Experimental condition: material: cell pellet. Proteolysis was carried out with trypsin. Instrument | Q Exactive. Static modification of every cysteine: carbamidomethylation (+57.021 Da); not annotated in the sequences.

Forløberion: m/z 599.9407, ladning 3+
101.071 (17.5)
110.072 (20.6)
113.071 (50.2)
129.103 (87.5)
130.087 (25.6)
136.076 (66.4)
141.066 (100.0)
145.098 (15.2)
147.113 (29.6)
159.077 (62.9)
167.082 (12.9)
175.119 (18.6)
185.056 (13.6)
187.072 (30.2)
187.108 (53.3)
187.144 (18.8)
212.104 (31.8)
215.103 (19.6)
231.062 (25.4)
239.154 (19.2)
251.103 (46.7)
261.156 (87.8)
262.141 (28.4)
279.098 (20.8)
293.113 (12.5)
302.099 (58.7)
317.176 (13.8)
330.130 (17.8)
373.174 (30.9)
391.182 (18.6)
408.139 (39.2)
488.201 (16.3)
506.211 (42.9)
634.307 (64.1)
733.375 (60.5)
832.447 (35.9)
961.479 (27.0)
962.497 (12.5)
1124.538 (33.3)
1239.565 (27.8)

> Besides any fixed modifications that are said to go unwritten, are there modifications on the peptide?
Nope.

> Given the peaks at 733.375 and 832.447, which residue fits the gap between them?
Measured gap 99.072 versus residue mass 99.068: a match to valine (V).

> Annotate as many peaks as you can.
y1 (147.113), y2 (262.141), y3 (391.182), y4 (506.211), y5 (634.307), y6 (733.375), y7 (832.447), y8 (961.479), b2 (159.077), y1-H2O (129.103), y1-NH3 (130.087), y3-H2O (373.174), y4-H2O (488.201), b2-H2O (141.066), b3-H2O (212.104), int AD (187.072), int DV-CO (187.108), int DV (215.103), int DD (231.062), int DY-CO (251.103), int DY (279.098), int YE (293.113), int ADD (302.099), int DDV (330.130), int DYE (408.139), imm Y (136.076)

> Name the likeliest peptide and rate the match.
GTADDVDYEVVKDEDK 0.99